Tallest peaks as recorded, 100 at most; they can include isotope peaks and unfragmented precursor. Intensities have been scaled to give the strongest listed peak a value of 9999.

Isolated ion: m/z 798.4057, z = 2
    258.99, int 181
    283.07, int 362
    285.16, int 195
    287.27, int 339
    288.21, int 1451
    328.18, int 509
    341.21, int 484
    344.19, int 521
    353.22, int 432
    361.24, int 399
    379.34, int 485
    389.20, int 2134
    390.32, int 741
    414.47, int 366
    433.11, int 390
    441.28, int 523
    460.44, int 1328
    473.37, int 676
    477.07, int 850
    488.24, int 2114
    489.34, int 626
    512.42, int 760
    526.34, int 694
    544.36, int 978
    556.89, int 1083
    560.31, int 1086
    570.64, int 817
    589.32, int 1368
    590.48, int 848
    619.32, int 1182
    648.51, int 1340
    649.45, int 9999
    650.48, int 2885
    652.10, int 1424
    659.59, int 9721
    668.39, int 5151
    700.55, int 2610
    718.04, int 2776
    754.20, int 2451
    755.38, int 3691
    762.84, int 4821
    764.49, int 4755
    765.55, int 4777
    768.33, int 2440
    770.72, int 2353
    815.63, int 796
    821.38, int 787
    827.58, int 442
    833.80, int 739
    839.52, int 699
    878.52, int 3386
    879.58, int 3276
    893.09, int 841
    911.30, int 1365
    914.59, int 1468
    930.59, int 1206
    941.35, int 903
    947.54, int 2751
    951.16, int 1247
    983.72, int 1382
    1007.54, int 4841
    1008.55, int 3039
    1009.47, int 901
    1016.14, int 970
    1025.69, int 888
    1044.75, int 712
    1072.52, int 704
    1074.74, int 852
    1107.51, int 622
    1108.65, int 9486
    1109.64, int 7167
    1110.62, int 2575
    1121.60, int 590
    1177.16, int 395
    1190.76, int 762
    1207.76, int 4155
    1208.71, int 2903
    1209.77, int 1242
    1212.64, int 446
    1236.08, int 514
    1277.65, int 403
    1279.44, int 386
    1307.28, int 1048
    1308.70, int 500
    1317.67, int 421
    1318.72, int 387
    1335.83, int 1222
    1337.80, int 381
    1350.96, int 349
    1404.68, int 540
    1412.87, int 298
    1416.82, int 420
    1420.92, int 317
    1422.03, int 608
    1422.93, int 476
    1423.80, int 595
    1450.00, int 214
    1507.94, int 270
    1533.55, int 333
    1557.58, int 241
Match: FLQVTENDPTYLR, 0.99
Mods: none
Precursor mass error: -1.4 ppm
Explained intensity: 53%
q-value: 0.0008
Labelled peaks: 288.21 is y2 | 649.45 is y5 | 764.49 is y6 | 878.52 is y7 | 1007.54 is y8 | 1108.65 is y9 | 1207.76 is y10 | 1335.83 is y11 | 668.39 is y11^2+ | 389.20 is b3 | 488.24 is b4 | 589.32 is b5 | 947.54 is b8 | 1308.70 is b11 | 1317.67 is y11-18 | 659.59 is y11-18^2+ | 930.59 is b8-17 | 1404.68 is b12-17 | 361.24 is a3 | 460.44 is a4 | 390.32 is b3 isotope | 489.34 is b4 isotope | 650.48 is y5 isotope | 1008.55 is y8 isotope | 1109.64 is y9 isotope | 1208.71 is y10 isotope

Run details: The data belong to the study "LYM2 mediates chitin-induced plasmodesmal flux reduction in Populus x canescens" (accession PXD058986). organism=Populus tremula x Populus alba. Leaf extract chitin magnetic-bead pull-down, SDS-PAGE, excised gel region in-gel trypsin digest, C18 stage tip; nanoLC on Acclaim PepMap RSLC, Orbitrap Velos Pro, data-dependent top15 CID in ion trap (MaxQuant peak lists). Sample conditions: strain: INRA 717-1B4; material: leaf; extract: chitin bead affinity pull-down, SDS-PAGE gel slice in-gel tryptic digest. Digestion protease: trypsin. Acquisition instrument: LTQ Orbitrap Velos. Expect fragment mass errors of up to 0.5 m/z.